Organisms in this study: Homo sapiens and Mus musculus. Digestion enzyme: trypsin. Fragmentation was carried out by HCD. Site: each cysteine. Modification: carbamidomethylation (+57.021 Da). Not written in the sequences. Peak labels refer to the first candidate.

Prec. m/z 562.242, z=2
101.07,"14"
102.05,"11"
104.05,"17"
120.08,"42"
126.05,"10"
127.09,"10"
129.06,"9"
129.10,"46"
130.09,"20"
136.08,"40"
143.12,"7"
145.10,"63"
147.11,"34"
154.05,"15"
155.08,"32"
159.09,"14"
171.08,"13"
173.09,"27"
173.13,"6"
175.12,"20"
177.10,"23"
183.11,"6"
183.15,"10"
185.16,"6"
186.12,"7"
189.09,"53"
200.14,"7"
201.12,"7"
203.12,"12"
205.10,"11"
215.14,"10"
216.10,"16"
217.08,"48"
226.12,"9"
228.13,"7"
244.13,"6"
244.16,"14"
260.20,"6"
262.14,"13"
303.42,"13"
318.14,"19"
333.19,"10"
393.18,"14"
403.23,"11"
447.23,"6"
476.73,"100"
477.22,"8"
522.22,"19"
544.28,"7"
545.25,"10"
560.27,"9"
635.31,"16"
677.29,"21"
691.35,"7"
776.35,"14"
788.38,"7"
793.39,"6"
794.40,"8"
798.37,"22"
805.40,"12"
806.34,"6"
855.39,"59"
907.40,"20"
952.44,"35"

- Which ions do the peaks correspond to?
  147.11 [y1], 333.19 [y2], 447.23 [y3], 677.29 [y5], 776.35 [y6], 907.40 [y7], 217.08 [b2], 129.10 [y1-18], 130.09 [y1-17], 189.09 [a2], 102.05 [imm E], 104.05 [imm M], 159.09 [imm W]

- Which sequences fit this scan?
  SEMVDDNWK
Estimated confidence: 99%

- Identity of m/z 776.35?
  m/z 776.35 is due to y6, that is, the last 6 residues (VDDNWK), charge 1+.

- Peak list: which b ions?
  b2.